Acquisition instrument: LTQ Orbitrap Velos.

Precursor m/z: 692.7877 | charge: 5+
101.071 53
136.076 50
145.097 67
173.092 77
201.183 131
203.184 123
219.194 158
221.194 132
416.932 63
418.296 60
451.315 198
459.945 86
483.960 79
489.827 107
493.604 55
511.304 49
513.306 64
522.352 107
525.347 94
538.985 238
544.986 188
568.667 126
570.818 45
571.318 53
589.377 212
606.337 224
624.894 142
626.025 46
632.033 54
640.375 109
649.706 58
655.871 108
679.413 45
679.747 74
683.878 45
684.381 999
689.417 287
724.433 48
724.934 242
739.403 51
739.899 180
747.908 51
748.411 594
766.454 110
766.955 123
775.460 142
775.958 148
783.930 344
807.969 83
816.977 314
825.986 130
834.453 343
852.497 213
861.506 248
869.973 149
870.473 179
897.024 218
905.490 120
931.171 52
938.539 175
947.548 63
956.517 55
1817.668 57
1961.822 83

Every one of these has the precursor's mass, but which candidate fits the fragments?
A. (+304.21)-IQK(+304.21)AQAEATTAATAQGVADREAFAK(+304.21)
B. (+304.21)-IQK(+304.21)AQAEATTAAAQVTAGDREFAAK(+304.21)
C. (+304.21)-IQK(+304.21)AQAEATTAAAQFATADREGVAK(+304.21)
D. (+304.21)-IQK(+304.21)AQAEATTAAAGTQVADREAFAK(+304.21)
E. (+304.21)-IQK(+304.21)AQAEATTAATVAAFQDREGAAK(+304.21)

It is A, (+304.21)-IQK(+304.21)AQAEATTAATAQGVADREAFAK(+304.21).

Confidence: almost certain, 99%
What each peak is: y_10++ = 684.381, y_11++ = 748.411, y_12++ = 783.930, y_13++ = 834.453, b_10-H2O++ = 816.977, b_7++ = 689.417, b_11++ = 861.506, b_8++ = 724.934, y_8++ = 606.337, b_12++ = 897.024, b_5++ = 589.377, y_1 = 451.315, y_11-NH3++ = 739.899, y_14++ iso1 = 870.473, b_13-H2O++ = 938.539, y_14++ = 869.973, b_9++ iso1 = 775.958, b_9++ = 775.460, b_6++ = 624.894, b_10++ = 825.986, b_9-NH3++ = 766.955, y_15++ = 905.490, b_9-H2O++ = 766.454, y_9++ = 655.871, y_2 = 522.352, b_3++ = 489.827, b_4++ = 525.347, AT internal = 173.092, AT-CO internal = 145.097, y_6++ = 513.306, b_13++ = 947.548, b_1 = 418.296, y_7++ iso1 = 571.318, immonium Q = 101.071, b_22+++ = 931.171, y_11-H2O++ = 739.403, y_7++ = 570.818